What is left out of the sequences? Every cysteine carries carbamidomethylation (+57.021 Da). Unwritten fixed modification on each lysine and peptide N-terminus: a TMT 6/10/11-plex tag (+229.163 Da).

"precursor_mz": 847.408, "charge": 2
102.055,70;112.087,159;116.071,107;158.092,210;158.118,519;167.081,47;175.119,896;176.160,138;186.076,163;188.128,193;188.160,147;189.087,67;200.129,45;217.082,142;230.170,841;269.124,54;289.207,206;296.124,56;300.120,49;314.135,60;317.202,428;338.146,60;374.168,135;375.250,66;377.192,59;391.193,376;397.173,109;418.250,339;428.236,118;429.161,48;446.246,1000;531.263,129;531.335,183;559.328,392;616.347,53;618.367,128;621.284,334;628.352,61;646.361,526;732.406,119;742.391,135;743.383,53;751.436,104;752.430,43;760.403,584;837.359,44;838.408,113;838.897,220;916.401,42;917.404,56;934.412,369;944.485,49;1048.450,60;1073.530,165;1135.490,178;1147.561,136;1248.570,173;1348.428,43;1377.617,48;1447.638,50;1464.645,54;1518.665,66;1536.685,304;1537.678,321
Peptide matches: {"SELSNPSETESER": "99%"}
Formula: C65[13C]4H113N18[15N]O30 | Theoretical neutral mass: 1692.8005 Da | Cleavages seen: 10 of 12 | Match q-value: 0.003 | Precursor neutral mass: 1692.801 Da | Specificity: one end was not made by the enzyme | Residues whose order the peaks leave open: T9-E10, S11-E12
Peak identities: 446.246 b2 | 175.119 y1 | 230.170 whole tag | 760.403 b5 | 646.361 b4 | 317.202 b1 | 559.328 b3 | 391.193 y3 | 934.412 y8 | 418.250 a2 | 621.284 y5 | 838.897 p-NH3++ | 158.092 y1-NH3 | 289.207 a1 | 531.335 a3 | 1135.490 y10 | 1248.570 y11 | 1073.530 b8 | 112.087 imm R-NH3 | 217.082 int(SE) | 374.168 y3-NH3 | 742.391 b5-H2O | 618.367 a4 | 732.406 a5 | 428.236 b2-H2O | 838.408 p-H2O++ | 102.055 imm E | 189.087 int(SE-CO) | 628.352 b4-H2O | 1048.450 y9 | 314.135 int(PSE) | 296.124 int(PSE-H2O) | 743.383 b5-NH3 | 944.485 b7 | 1377.617 y12 | 837.359 y7 | 916.401 y8-H2O

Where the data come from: The sample was obtained from Mus musculus. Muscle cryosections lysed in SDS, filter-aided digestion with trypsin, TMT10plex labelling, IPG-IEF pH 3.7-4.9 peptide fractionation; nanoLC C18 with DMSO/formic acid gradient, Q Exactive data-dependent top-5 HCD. Experimental condition: strain: C57BL/6 background; material: tibialis anterior muscle; health: mixed: healthy and Duchenne muscular dystrophy models; multiplexed genotypes: wild type, mdx, mdx52 (3 mice each); fraction: IEF fraction 22. Cleaved with trypsin. Measured on Q Exactive (HCD).